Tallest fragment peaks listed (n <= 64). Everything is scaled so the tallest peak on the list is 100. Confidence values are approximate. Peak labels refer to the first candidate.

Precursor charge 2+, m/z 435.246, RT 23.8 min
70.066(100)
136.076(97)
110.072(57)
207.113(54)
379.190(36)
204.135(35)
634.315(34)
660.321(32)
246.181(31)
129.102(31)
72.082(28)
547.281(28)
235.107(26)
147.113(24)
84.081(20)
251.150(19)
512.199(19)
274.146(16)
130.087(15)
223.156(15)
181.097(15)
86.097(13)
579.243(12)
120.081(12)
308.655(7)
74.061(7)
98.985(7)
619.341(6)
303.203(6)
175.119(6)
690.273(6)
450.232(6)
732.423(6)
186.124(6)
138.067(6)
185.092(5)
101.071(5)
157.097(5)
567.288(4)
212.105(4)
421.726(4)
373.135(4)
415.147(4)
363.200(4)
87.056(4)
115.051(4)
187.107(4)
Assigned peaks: immonium V at 72.082, immonium T at 74.061, immonium K-NH3 at 84.081, immonium L/I at 86.097, immonium N at 87.056, immonium H at 110.072, y1-H2O at 129.102, y1-NH3 at 130.087, y1 at 147.113, y2-H2O at 186.124, y2-NH3 at 187.107, y2 at 204.135, a2 at 223.156, b2 at 251.150, y3 at 303.203, b5 at 567.288, y6 at 619.341, y7 at 732.423
Call: HLTNTVGK
Match confidence: 99%
Could also be: none
Modifications: none; Theoretical neutral mass: 868.4767 Da; Matched intensity: 34%; Backbone bonds with an ion: 5 of 7; Source protein: RL10, ribosomal protein 10 60S large ribosomal subunit (RL10, B8C3Y3); Neutral mass: 868.477 Da; Residues the ladder does not order: T3-T5

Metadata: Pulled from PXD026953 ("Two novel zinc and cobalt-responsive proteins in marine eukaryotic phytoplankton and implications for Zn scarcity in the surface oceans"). enzyme=trypsin. Mass spectrometer: Q Exactive.